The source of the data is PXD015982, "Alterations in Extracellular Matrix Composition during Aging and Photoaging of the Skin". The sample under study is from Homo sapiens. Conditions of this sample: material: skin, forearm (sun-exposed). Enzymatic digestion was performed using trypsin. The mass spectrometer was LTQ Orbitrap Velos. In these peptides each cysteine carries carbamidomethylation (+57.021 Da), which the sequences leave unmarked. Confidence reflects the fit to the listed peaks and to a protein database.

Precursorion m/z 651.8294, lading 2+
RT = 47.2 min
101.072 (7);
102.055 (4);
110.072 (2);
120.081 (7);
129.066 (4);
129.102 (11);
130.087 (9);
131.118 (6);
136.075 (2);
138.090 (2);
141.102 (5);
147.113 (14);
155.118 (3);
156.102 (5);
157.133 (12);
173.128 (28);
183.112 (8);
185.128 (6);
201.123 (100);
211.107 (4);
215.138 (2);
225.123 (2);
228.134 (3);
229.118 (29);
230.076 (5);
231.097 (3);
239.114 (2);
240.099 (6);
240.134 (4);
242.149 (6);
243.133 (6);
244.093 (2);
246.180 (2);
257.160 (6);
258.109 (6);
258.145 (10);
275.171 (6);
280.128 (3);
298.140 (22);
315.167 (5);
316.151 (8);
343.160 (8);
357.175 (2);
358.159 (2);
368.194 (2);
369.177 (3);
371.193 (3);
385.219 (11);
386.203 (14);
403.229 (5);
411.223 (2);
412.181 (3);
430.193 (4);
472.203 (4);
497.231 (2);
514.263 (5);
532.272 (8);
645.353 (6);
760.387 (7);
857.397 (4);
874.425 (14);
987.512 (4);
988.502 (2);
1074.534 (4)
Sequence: DLSLNDLEQQK
Confidence in the match: 0.99
PTMs: none; Calculated mass: 1301.6463 Da; Mass error: -1.6 ppm; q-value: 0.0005; From protein: Isoform 3 of Dystonin (DST, Q03001-3); Protein positions: 1260-1270; Measured neutral mass: 1301.644 Da
Interpreted peaks:
101.072 (7) "immonium Q";
102.055 (4) "immonium E";
110.072 (2) "unknown";
120.081 (7) "unknown";
129.066 (4) "unknown";
129.102 (11) "y1-H2O";
130.087 (9) "y1-NH3";
131.118 (6) "unknown";
136.075 (2) "unknown";
138.090 (2) "unknown";
141.102 (5) "unknown";
147.113 (14) "y1";
155.118 (3) "unknown";
156.102 (5) "unknown";
157.133 (12) "unknown";
173.128 (28) "unknown";
183.112 (8) "unknown";
185.128 (6) "unknown";
201.123 (100) "a2";
211.107 (4) "b2-H2O";
215.138 (2) "internal LE-CO";
225.123 (2) "internal LE-H2O";
228.134 (3) "internal LN";
229.118 (29) "b2";
230.076 (5) "internal ND";
231.097 (3) "unknown";
239.114 (2) "unknown";
240.099 (6) "internal EQ-H2O";
240.134 (4) "unknown";
242.149 (6) "unknown";
243.133 (6) "internal LE";
244.093 (2) "unknown";
246.180 (2) "unknown";
257.160 (6) "y2-H2O";
258.109 (6) "internal EQ";
258.145 (10) "y2-NH3";
275.171 (6) "y2";
280.128 (3) "unknown";
298.140 (22) "b3-H2O";
315.167 (5) "internal SLN";
316.151 (8) "b3";
343.160 (8) "internal LND";
357.175 (2) "unknown";
358.159 (2) "internal DLE";
368.194 (2) "unknown";
369.177 (3) "unknown";
371.193 (3) "internal LEQ";
385.219 (11) "y3-H2O";
386.203 (14) "y3-NH3";
403.229 (5) "y3";
411.223 (2) "b4-H2O";
412.181 (3) "unknown";
430.193 (4) "internal SLND";
472.203 (4) "internal NDLE";
497.231 (2) "unknown";
514.263 (5) "y4-H2O";
532.272 (8) "y4";
645.353 (6) "y5";
760.387 (7) "y6";
857.397 (4) "y7-NH3";
874.425 (14) "y7";
987.512 (4) "y8";
988.502 (2) "unknown";
1074.534 (4) "y9"